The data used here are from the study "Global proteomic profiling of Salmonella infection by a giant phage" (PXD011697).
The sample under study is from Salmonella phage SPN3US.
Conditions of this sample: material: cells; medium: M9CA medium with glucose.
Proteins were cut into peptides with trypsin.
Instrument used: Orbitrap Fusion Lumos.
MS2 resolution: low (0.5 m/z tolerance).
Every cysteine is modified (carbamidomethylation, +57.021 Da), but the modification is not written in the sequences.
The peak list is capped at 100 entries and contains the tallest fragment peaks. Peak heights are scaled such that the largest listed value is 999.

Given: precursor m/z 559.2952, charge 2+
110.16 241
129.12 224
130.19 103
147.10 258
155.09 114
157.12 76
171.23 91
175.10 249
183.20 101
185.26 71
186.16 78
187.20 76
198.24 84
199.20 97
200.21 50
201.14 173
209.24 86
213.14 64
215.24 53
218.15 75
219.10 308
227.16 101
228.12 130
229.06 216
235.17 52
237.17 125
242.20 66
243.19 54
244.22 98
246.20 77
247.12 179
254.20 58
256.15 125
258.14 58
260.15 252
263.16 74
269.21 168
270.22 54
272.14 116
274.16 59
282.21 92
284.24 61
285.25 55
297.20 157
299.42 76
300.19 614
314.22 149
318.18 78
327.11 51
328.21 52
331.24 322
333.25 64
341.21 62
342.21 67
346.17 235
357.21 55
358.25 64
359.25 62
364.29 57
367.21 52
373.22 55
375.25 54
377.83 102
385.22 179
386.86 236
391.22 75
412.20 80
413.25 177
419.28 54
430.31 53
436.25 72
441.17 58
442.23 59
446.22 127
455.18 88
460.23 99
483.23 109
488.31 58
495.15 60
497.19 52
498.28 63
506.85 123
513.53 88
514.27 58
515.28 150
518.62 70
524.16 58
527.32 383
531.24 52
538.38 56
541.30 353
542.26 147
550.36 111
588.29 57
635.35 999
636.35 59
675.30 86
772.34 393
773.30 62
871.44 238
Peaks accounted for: [(175.10, "y(1) +R"), (274.16, "y(2) +V"), (375.25, "y(3) +T"), (538.38, "y(4) +Y"), (635.35, "y(5) +P"), (772.34, "y(6) +H"), (386.86, "y(6)^2+"), (871.44, "y(7) +V"), (247.12, "b(2) +M[+15.9949]V"), (346.17, "b(3) +V"), (483.23, "b(4) +H"), (157.12, "y(1)-H2O"), (256.15, "y(2)-H2O"), (357.21, "y(3)-H2O"), (358.25, "y(3)-NH3"), (229.06, "b(2)-H2O"), (328.21, "b(3)-H2O"), (219.10, "a(2)"), (455.18, "a(4)"), (550.36, "parent-H2O^2+"), (110.16, "immonium H"), (636.35, "y(5) M+1"), (773.30, "y(6) M+1")]
Proposed peptide: M[+15.9949]VVHPYTVR
Reliability: secure, 99%
Competing matches: none in contention
Chemical formula: C50H80N14O13S; Calculated monoisotopic mass: 1116.5750 Da; Precursor error: +0.8 ppm; Intensity explained: 34%; Cleavages seen: 7 of 8; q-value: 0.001